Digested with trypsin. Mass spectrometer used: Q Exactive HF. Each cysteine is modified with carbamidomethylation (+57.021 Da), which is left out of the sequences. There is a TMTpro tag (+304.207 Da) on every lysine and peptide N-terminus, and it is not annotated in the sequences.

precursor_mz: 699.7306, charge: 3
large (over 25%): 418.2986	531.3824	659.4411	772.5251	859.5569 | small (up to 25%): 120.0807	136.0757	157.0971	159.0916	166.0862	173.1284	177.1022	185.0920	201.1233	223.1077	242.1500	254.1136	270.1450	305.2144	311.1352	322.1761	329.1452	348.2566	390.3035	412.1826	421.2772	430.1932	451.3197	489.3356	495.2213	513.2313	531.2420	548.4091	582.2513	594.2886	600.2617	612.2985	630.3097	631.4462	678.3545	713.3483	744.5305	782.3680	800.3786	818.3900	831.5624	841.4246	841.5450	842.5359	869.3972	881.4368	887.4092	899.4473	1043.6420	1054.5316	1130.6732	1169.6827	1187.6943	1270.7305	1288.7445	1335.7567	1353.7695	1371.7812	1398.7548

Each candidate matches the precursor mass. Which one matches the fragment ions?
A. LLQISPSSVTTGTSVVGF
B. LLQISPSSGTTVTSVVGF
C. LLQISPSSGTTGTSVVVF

(B)
Matching b and y ions: 11 for A, 13 for B and 11 for C.

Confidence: 99%
Matched peaks:
ion	m/z
imm(F)	120.0807
internal VG	157.0971
y1	166.0862
internal IS-CO	173.1284
internal SP	185.0920
internal IS	201.1233
y2	223.1077
internal LQ	242.1500
intact tag	305.2144
y3	322.1761
internal PSSG	329.1452
a1	390.3035
b1	418.2986
internal PSSGT	430.1932
internal PSSGTT	531.2420
b2	531.3824
a3	631.4462
b3	659.4411
a4	744.5305
b4	772.5251
a5	831.5624
b5-H2O	841.5450
b5-NH3	842.5359
b5	859.5569
b7	1043.6420
y11	1054.5316
b8	1130.6732
b9-H2O	1169.6827
b9	1187.6943
b10-H2O	1270.7305
b10	1288.7445
b11-H2O	1371.7812